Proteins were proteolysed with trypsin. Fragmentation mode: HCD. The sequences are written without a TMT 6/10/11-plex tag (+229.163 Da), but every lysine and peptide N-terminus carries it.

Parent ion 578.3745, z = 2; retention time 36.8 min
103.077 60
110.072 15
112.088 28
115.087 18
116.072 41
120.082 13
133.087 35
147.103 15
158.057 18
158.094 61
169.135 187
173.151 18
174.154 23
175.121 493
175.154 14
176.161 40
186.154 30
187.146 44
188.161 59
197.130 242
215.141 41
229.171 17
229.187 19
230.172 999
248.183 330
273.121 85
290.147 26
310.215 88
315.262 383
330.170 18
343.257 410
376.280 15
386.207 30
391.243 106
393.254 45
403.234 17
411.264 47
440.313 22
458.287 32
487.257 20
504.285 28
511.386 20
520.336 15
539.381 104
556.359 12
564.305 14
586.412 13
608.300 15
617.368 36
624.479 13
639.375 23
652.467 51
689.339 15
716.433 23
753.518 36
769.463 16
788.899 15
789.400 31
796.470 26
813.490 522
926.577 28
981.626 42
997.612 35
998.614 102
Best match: IPVITLDR
Conf.: 0.99
Modified residues: only the fixed ones; Precursor mass error: +10.2 ppm; Matched intensity: 76%; Bonds covered: 7 of 7; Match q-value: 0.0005; Neutral mass: 1154.734 Da
Assignments:
175.121 → y_1
290.147 → y_2
403.234 → y_3
504.285 → y_4
617.368 → y_5
716.433 → y_6
813.490 → y_7
343.257 → b_1
440.313 → b_2
539.381 → b_3
652.467 → b_4
753.518 → b_5
981.626 → b_7
158.094 → y_1-NH3
273.121 → y_2-NH3
386.207 → y_3-NH3
487.257 → y_4-NH3
796.470 → y_7-NH3
315.262 → a_1
511.386 → a_3
169.135 → int(PV-CO)
187.146 → int(IT-CO)
197.130 → int(PV)
215.141 → int(IT)
310.215 → int(PVI)
330.170 → int(TLD)
411.264 → int(PVIT)
639.375 → int(PVITLD)
112.088 → R-NH3 immonium
230.172 → intact tag